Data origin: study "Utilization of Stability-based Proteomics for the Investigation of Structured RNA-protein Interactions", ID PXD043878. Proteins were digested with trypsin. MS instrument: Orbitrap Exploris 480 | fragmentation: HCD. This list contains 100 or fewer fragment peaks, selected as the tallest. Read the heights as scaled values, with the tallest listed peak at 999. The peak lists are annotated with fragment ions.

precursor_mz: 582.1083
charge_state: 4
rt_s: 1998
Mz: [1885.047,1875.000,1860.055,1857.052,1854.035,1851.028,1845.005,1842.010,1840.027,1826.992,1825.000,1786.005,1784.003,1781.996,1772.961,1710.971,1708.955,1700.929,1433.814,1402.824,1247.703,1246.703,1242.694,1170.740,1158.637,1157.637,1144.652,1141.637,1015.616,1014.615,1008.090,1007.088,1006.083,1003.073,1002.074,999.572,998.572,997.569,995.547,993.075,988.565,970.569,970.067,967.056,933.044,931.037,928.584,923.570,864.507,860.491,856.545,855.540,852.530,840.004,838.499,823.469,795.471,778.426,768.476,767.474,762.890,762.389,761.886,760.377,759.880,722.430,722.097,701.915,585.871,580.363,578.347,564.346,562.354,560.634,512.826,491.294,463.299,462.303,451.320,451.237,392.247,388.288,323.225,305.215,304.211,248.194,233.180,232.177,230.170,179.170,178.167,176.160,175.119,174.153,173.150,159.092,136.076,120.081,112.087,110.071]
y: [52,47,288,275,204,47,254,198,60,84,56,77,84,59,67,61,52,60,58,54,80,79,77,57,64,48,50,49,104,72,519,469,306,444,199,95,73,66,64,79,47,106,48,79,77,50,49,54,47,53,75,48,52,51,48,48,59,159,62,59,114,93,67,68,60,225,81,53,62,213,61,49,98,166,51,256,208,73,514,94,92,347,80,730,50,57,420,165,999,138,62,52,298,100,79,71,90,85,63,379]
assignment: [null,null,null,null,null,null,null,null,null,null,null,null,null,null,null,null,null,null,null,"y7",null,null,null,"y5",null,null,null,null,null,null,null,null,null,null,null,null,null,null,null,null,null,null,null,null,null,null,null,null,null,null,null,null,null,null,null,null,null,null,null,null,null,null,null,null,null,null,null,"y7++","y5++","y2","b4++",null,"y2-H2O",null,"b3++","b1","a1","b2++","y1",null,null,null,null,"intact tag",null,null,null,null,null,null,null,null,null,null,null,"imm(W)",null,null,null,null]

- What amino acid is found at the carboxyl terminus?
  K, lysine.

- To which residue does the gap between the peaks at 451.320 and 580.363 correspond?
  Taking the difference yields 129.043, in agreement with glutamate (E), residue mass 129.043.

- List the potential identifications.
    (tmtpro)-WK(tmtpro)TMSAK(tmtpro)EK(tmtpro) (very high, 99%)

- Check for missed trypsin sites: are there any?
  Missed cleavages: 2; C-terminal to K2 and K7.

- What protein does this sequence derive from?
  High mobility group protein B1 (HMGB1, P09429), residues 49 to 57 (shared; other genes: 2).

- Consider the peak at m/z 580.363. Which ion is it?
  Peak m/z 580.363 -> y2: the last 2 residues (EK), charge 1+.